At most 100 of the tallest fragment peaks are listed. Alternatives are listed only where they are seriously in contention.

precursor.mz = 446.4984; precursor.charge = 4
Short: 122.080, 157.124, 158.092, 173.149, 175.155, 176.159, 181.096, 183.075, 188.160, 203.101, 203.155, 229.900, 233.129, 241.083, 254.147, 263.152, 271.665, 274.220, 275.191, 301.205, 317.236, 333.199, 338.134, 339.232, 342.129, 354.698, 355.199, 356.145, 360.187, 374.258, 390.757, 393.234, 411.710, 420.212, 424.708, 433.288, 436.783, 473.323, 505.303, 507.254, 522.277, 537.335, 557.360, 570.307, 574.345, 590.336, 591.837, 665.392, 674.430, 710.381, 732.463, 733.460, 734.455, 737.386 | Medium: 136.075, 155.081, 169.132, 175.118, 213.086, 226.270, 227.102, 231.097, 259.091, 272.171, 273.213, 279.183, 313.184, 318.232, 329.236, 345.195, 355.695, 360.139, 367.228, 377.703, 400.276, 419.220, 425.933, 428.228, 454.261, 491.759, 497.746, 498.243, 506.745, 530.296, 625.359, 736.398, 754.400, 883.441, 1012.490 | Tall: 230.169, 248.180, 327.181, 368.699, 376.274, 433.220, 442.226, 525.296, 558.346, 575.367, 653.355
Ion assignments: 376.274: y_1, 575.367: y_3, 674.430: y_4, 367.228: b_1, 454.261: b_2, 525.296: b_3, 263.152: b_3++, 653.355: b_4, 327.181: b_4++, 754.400: b_5, 377.703: b_5++, 883.441: b_6, 442.226: b_6++, 1012.490: b_7, 506.745: b_7++, 557.360: y_3-H2O, 558.346: y_3-NH3, 254.147: b_3-H2O++, 736.398: b_5-H2O, 737.386: b_5-NH3, 368.699: b_5-H2O++, 433.220: b_6-H2O++, 497.746: b_7-H2O++, 339.232: a_1, 625.359: a_4, 203.101: internal-TE-CO, 213.086: internal-TE-H2O, 227.102: internal-EP, 231.097: internal-TE, 241.083: internal-EE-H2O, 259.091: internal-EE, 338.134: internal-EEP-H2O, 342.129: internal-TEE-H2O, 356.145: internal-EEP, 360.139: internal-TEE, 230.169: tag ion, 498.243: b_7-H2O++ M+1
Best hit: (tmt)-HSAQTEEPVQAK(tmt)
Reliability: 0.99
PTMs: a TMT 6/10/11-plex tag on the N-terminus and a TMT 6/10/11-plex tag on K12; Chemical formula: C71[13C]8H129N19[15N]2O25; Precursor error: -1.8 ppm; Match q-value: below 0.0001; Organism: Homo sapiens

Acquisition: Sample species: Homo sapiens. Conditions of this sample: strain: SaOS-2; material: osteosarcoma cells; tmt mix: MST4 overexpression and empty vector control, three replicates each. Cleaved with trypsin. The instrument was Orbitrap Fusion, and the fragmentation method was HCD.